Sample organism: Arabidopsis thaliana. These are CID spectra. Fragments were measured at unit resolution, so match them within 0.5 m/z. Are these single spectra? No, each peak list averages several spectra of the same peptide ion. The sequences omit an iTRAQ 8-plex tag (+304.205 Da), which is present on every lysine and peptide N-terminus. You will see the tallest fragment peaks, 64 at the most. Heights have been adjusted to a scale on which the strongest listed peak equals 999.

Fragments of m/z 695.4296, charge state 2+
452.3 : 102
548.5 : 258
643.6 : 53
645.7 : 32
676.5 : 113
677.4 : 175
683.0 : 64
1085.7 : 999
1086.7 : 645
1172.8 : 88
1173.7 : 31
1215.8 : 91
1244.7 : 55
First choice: GWVTLQLIR, 0.90
Modifications: only the fixed ones; Calculated mass: 1388.8447 Da; Explained intensity: 74%; Bond coverage: 2 of 8; Source protein: DEAD-box ATP-dependent RNA helicase 3, chloroplastic (RH3, Q8L7S8)
Peak identities: 548.5 [b2] | 1085.7 [b7-NH3] | 1086.7 [b7-NH3 13C] | 1215.8 [b8]